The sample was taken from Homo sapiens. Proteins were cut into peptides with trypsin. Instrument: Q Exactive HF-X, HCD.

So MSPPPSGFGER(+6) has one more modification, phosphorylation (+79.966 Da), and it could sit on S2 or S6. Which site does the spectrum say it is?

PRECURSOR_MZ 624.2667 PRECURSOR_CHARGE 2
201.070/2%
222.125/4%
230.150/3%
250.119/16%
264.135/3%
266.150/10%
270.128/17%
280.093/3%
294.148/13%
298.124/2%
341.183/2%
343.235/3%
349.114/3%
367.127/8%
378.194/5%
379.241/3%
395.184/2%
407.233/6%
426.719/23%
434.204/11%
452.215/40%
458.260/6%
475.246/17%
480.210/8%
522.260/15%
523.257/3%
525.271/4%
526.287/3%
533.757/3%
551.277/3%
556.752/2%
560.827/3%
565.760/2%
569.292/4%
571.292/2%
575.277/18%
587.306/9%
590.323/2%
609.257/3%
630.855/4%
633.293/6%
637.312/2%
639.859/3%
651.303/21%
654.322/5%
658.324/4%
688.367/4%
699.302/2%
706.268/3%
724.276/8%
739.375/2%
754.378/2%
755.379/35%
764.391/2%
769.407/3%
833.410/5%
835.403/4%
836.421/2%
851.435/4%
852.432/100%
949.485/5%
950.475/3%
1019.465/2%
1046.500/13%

The modification is assigned to S2: MS(ph)PPPSGFGER(+6). The evidence from y8++ at 426.719, y7 at 755.379 and y8 at 852.432 fits S2 and not S6.

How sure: firm, 99%
Explained peaks: [(571.292, "y5"), (658.324, "y6"), (755.379, "y7"), (378.194, "y7++"), (852.432, "y8"), (426.719, "y8++"), (949.485, "y9"), (475.246, "y9++"), (835.403, "y8-NH3"), (201.070, "b2-H3PO4"), (298.124, "b3-H3PO4"), (575.277, "p-H3PO4++")]